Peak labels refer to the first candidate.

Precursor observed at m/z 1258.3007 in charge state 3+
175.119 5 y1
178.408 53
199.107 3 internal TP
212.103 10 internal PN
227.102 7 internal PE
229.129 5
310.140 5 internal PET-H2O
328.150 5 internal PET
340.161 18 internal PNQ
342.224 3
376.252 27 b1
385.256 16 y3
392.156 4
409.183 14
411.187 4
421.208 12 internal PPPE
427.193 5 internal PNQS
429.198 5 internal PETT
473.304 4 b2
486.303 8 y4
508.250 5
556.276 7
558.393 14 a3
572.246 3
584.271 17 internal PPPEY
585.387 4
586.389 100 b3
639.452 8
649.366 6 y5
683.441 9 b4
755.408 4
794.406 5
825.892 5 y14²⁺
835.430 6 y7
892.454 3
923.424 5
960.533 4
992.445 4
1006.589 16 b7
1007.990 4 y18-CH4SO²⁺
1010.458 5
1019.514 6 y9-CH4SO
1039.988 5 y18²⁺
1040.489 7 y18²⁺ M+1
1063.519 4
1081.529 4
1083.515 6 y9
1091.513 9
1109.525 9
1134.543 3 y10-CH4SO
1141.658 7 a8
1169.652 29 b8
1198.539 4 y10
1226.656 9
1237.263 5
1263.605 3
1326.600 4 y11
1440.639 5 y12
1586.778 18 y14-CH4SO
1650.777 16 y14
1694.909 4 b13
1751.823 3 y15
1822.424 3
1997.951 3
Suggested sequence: (tmtpro)-APLPPPEYPNQSVPETTPLNQDTM(ox)GEYTPLR
Match confidence: 0.99
Modifications: a TMTpro tag on the N-terminus and oxidation on M24; Calculated mass: 3771.8626 Da; Mass error: +4.7 ppm; Intensity explained: 69%; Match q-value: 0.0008; Taxon: Homo sapiens

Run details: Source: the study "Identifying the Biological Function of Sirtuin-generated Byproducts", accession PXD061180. Origin (species): Homo sapiens. Sample conditions: strain: HCT116; material: cell lysate; extract: soluble fraction after 48-58 °C heat gradient; multiplexed treatments: water control, O-acetyl-ADP-ribose, ADP-ribose, nicotinamide, NAD, AMP (1 mM each). The protein sample was treated with trypsin for digestion. Fragmentation: HCD; instrument: Orbitrap Fusion Lumos.